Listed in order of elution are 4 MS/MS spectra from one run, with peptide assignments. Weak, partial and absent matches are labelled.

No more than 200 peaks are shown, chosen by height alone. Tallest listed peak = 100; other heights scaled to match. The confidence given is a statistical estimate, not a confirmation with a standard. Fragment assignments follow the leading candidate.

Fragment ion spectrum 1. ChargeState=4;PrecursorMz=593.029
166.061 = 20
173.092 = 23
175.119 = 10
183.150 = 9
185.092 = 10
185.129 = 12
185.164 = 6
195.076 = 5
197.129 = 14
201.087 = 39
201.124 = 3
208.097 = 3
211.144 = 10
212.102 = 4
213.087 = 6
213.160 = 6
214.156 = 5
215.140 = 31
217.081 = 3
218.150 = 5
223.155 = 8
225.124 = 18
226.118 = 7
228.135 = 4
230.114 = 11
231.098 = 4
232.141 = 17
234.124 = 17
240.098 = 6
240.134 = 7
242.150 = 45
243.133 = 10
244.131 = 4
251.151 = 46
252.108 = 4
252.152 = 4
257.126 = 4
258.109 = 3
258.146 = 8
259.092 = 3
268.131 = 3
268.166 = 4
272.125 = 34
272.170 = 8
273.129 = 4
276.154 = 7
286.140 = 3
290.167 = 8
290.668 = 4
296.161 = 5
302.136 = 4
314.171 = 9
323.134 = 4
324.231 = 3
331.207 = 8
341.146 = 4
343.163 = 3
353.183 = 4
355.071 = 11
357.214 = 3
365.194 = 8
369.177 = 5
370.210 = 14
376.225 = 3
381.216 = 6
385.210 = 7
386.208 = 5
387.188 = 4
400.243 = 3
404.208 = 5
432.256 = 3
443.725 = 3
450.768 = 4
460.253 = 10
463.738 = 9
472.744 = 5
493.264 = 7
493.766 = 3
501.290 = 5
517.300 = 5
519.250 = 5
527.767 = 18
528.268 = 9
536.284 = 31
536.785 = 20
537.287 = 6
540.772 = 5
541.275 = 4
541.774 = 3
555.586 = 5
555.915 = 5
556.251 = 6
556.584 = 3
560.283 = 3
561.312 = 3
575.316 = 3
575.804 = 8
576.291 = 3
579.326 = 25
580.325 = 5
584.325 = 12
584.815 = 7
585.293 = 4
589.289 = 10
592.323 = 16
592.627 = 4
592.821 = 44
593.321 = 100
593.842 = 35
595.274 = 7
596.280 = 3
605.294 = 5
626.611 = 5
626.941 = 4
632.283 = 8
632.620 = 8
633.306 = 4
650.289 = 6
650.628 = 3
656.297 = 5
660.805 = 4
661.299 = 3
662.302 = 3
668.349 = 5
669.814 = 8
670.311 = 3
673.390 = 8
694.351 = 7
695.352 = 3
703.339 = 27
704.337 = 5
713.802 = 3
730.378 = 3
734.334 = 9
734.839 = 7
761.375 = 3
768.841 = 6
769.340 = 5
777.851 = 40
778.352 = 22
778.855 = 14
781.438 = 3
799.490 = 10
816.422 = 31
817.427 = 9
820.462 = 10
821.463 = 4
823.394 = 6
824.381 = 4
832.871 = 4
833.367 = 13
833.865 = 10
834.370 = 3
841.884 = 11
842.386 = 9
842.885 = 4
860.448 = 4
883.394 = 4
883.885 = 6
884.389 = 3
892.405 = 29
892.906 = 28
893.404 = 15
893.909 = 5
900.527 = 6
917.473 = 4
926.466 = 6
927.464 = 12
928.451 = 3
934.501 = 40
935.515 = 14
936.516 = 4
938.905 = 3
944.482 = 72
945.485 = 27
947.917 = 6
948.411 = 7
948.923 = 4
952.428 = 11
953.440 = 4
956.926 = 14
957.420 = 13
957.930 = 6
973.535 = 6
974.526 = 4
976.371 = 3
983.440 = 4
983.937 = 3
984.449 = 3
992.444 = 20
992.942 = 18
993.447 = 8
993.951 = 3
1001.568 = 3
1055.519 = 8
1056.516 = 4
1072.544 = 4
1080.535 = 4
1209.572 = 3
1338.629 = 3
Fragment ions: 276.154 = y_2 +EK; 432.256 = y_3 +R; 579.326 = y_4 +F; 290.167 = y_4++; 694.351 = y_5 +D; 823.394 = y_6 +E; 1080.535 = y_8 +KE; 540.772 = y_8++; 1209.572 = y_9 +E; 605.294 = y_9++; 1338.629 = y_10 +E; 669.814 = y_10++; 734.334 = y_11++ +E; 777.851 = y_12++ +S; 841.884 = y_13++ +Q; 892.405 = y_14++ +T; 595.274 = y_14+++; 956.926 = y_15++ +E; 992.444 = y_16++ +A; 272.125 = b_3 +AAE; 385.210 = b_4 +L; 585.293 = b_6 +AE; 258.146 = y_2-H2O; 561.312 = y_4-H2O; 660.805 = y_10-H2O++; 768.841 = y_12-H2O++; 832.871 = y_13-H2O++; 833.367 = y_13-NH3++; 883.394 = y_14-H2O++; 883.885 = y_14-NH3++; 947.917 = y_15-H2O++; 983.440 = y_16-H2O++; 244.131 = a_3; 357.214 = a_4; 296.161 = int(AEL-H2O); 302.136 = int(AET); 314.171 = int(AEL); 369.177 = int(EEK-H2O); 387.188 = int(EEK); 273.129 = b_3 iso1; 290.668 = y_4++ iso1; 541.275 = y_8++ iso1; 541.774 = y_8++ iso2; 580.325 = y_4 iso1; 670.311 = y_10++ iso1; 695.352 = y_5 iso1; 734.839 = y_11++ iso1; 769.340 = y_12-H2O++ iso1; 778.352 = y_12++ iso1; 778.855 = y_12++ iso2; 833.865 = y_13-NH3++ iso1; 834.370 = y_13-NH3++ iso2; 842.386 = y_13++ iso1; 842.885 = y_13++ iso2; 884.389 = y_14-NH3++ iso1; 892.906 = y_14++ iso1; 893.404 = y_14++ iso2; 893.909 = y_14++ iso3; 948.411 = y_15-H2O++ iso1; 957.420 = y_15++ iso1; 957.930 = y_15++ iso2; 983.937 = y_16-H2O++ iso1; 992.942 = y_16++ iso1; 993.447 = y_16++ iso2; 993.951 = y_16++ iso3
Interpretation: AAELAETQSEEEKEEDFREK with an M+1 precursor
Conf.: 0.99
Chemical formula: C98H154N26O42 | Monoisotopic mass: 2367.0714 Da | Source protein: WD repeat and HMG-box DNA-binding protein 1 (Wdhd1, P59328) | Location: 813-832 | Neutral mass: 2368.087 Da (M+1 peak)

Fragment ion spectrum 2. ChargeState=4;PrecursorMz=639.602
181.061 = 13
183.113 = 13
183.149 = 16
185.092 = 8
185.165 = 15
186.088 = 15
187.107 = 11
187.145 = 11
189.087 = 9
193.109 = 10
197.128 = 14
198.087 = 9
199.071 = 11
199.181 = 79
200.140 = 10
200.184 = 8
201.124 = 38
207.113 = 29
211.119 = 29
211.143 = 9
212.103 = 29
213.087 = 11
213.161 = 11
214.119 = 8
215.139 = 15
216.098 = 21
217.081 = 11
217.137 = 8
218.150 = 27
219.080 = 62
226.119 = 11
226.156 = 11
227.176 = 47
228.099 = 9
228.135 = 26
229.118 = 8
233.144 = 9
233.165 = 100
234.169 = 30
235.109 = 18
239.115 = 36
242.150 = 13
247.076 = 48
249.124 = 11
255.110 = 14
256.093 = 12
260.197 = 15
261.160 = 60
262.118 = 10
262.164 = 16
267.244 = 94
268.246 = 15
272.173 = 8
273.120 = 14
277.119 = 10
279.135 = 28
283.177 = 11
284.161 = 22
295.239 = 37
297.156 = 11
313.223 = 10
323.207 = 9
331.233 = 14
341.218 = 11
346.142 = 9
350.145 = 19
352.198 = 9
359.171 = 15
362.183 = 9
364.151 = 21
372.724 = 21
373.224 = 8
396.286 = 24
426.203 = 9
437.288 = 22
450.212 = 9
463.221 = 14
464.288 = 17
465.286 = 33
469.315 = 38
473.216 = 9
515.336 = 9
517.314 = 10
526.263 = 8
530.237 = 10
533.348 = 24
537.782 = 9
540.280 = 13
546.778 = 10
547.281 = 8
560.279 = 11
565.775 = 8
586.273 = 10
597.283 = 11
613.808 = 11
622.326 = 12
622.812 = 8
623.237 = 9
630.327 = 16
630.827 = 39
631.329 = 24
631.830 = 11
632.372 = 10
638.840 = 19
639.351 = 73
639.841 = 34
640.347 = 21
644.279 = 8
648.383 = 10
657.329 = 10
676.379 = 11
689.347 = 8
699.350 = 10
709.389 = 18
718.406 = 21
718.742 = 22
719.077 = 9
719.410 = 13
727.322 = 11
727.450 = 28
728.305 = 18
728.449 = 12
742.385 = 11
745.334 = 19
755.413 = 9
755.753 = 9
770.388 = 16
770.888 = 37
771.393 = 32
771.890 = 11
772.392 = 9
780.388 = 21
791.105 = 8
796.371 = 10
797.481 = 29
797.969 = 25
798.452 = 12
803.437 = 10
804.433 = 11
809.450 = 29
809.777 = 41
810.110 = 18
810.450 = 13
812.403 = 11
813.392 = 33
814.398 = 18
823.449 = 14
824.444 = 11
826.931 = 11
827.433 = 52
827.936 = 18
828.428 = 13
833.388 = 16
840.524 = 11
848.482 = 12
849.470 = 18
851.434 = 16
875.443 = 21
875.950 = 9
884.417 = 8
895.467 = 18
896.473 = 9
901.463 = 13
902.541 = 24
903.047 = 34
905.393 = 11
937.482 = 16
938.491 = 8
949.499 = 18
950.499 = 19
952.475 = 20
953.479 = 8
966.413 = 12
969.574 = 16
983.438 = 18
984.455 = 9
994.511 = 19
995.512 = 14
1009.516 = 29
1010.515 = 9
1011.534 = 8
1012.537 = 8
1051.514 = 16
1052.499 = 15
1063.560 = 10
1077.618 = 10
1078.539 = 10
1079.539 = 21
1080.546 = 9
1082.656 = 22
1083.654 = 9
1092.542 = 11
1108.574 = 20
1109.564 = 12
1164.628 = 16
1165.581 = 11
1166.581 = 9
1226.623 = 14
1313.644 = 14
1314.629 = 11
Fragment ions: 218.150 = y_2 +AK; 331.233 = y_3 +L; 517.314 = y_4 +W; 727.450 = y_6 +PL; 840.524 = y_7 +L; 969.574 = y_8 +E; 1082.656 = y_9 +L; 797.481 = y_14++; 902.541 = y_16++ +PL; 718.406 = y_19+++ +PDH; 809.450 = y_22+++ +GSE; 186.088 = b_3 +GAG; 273.120 = b_4 +S; 803.437 = b_23+++; 200.140 = y_2-H2O; 201.124 = y_2-NH3; 313.223 = y_3-H2O; 255.110 = b_4-H2O; 639.351 = parent++++; 718.742 = y_19+++ iso1; 719.077 = y_19+++ iso2; 719.410 = y_19+++ iso3; 728.449 = y_6 iso1; 809.777 = y_22+++ iso1; 810.110 = y_22+++ iso2; 810.450 = y_22+++ iso3; 903.047 = y_16++ iso1; 1083.654 = y_9 iso1
Interpretation: GAGSEPDHPLPQGTKLELPLWLAK with an M+1 precursor
Conf.: 0.90
Chemical formula: C117H184N30O34 | Monoisotopic mass: 2553.3591 Da | Source protein: DNA replication complex GINS protein PSF3 (Gins3, Q9CY94) | Location: 51-74 | Neutral mass: 2554.379 Da (M+1 peak)

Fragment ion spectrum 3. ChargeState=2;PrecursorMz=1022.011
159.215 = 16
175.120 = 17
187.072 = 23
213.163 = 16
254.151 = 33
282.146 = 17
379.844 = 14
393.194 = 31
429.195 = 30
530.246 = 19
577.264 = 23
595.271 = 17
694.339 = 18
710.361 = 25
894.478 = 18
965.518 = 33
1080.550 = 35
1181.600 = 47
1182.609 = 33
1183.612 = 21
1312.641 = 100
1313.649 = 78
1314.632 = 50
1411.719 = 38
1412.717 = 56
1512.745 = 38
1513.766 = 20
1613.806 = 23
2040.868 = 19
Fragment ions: 175.120 = y_1 +R; 393.194 = y_3 +MS; 710.361 = y_6 +FAV; 894.478 = y_8 +AI; 965.518 = y_9 +A; 1080.550 = y_10 +D; 1181.600 = y_11 +T; 1312.641 = y_12 +M; 1411.719 = y_13 +V; 1512.745 = y_14 +T; 1613.806 = y_15 +T; 187.072 = b_2 +EG; 429.195 = b_4 +IE; 530.246 = b_5 +T; 282.146 = b_3-H2O; 1314.632 = b_13-H2O; 1182.609 = y_11 iso1; 1183.612 = y_11 iso2; 1313.649 = y_12 iso1; 1412.717 = y_13 iso1
Interpretation: EGIETTVMTDAAIFAVMSR with an M+1 precursor
Conf.: 0.99
Chemical formula: C87H144N22O30S2 | Monoisotopic mass: 2040.9860 Da | Source protein: Translation initiation factor eIF2B subunit beta (Eif2b2, Q99LD9) | Location: 210-228 | Neutral mass: 2042.007 Da (M+1 peak)

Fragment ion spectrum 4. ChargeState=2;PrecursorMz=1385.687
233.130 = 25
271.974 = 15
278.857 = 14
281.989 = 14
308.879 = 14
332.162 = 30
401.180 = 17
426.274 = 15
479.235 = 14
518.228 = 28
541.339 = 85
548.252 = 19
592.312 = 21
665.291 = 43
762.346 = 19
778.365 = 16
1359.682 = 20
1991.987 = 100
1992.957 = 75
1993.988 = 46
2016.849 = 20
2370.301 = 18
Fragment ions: 541.339 = y_5; 1359.682 = y_12; 1991.987 = y_17; 518.228 = b_5; 665.291 = b_6 +F; 778.365 = b_7 +L; 426.274 = y_4-H2O; 332.162 = int(APY); 592.312 = int(PYAFL); 762.346 = int(PSWYVE)
Interpretation: DAPYAFLPSWYVETMTQDLPPLSK with an M+1 precursor
Conf.: 0.60
Neutral mass: 2769.359 Da (M+1 peak)

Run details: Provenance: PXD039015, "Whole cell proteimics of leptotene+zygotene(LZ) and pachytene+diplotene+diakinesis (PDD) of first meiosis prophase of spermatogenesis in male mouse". Source species: Mus musculus. Peptides were produced with trypsin as the protease. Fragment spectra were generated by HCD and measured on Q Exactive Plus.